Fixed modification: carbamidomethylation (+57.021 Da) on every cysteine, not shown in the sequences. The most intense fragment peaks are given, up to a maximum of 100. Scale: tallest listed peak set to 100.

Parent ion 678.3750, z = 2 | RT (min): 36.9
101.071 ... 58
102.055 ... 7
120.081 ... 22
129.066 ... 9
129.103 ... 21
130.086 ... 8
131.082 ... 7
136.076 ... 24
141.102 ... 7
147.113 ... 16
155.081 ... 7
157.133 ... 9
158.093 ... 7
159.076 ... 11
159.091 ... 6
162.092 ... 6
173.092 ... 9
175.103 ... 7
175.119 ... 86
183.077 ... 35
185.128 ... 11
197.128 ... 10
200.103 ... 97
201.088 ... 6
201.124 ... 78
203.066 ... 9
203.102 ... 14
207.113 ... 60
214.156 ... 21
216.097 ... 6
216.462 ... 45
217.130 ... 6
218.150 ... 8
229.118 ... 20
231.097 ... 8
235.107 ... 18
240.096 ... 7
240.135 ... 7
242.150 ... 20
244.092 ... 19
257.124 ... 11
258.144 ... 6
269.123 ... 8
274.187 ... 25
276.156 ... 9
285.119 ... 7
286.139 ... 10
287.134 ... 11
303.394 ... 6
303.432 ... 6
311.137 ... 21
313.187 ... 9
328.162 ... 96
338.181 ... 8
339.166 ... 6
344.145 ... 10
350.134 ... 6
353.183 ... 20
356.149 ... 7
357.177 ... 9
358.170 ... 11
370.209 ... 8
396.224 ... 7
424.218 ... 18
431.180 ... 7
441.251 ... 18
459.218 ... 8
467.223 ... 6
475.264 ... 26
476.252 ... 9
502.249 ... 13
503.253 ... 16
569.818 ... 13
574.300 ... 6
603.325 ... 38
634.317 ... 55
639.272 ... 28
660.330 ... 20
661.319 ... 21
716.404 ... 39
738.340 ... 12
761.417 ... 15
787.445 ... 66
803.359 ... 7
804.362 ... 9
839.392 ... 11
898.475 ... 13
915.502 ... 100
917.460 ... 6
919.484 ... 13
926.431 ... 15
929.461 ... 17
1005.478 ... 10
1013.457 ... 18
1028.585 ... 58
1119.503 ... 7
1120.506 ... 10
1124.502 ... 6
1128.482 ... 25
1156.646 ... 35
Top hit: AQQIQALQSNVR (confident, 99%)
PTMs: none | Calculated mass: 1354.7317 Da | Bonds covered: 9 of 11 | Protein match: Fibrinogen alpha chain (Fga, E9PV24) | Position in protein: 150-161 | Protein's organism: Mus musculus | Observed mass: 1354.735 Da | Order taken from the database: A1-Q2, S9-N10
Ion assignments:
* 101.07 = imm Q
* 157.13 = internal-AL-CO
* 158.09 = y1-NH3
* 175.12 = y1
* 183.08 = b2-NH3
* 185.13 = internal-AL
* 200.10 = b2
* 214.16 = internal-QI-CO
* 216.10 = internal-QS
* 242.15 = internal-QI
* 257.12 = internal-QQ
* 274.19 = y2
* 311.14 = b3-NH3
* 313.19 = internal-IQA
* 328.16 = b3
* 370.21 = internal-QQI
* 424.22 = b4-NH3
* 441.25 = b4
* 475.26 = y4
* 569.82 = y10-H2O++
* 603.33 = y5
* 716.40 = y6
* 787.45 = y7
* 898.48 = y8-NH3
* 915.50 = y8
* 1028.59 = y9
* 1156.65 = y10

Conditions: Species in the dataset: Homo sapiens and Mus musculus. Proteolytic enzyme: trypsin. The experiment used HCD for fragmentation.